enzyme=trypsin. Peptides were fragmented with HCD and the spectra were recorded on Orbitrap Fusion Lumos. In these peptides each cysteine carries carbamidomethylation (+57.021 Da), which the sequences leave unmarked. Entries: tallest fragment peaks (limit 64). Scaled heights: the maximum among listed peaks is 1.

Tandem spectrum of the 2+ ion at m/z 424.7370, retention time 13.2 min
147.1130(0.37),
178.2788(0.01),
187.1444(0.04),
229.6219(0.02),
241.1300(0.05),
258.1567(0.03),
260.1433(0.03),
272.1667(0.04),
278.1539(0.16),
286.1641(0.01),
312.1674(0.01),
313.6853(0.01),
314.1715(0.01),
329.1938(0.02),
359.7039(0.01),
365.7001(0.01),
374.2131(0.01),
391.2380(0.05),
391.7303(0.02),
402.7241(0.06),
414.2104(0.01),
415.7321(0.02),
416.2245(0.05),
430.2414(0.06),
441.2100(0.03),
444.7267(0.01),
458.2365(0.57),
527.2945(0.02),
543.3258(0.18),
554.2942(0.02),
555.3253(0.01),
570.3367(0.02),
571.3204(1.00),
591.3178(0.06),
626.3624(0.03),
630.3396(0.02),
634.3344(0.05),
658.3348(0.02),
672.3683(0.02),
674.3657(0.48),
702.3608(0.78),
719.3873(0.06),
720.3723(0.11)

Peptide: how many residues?
A total of 7 residues.

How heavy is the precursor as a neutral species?
The value is 847.459 Da, the product of (m/z − 1.00728) and 2.

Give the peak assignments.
[(147.11, "y1"), (278.15, "y2"), (391.24, "y3"), (591.32, "y5"), (374.21, "y6^2"), (258.16, "b2"), (329.19, "b3"), (458.24, "b4"), (229.62, "b4^2"), (571.32, "b5"), (286.16, "b5^2"), (702.36, "b6"), (260.14, "y2-H2O"), (365.70, "y6-NH3^2"), (241.13, "b2-NH3"), (312.17, "b3-NH3"), (441.21, "b4-NH3"), (554.29, "b5-NH3"), (430.24, "a4"), (543.33, "a5"), (674.37, "a6"), (415.73, "prec-H2O^2"), (416.22, "prec-NH3^2"), (314.17, "internal AEL")]

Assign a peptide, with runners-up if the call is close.
TRAELMK (confident, 99%)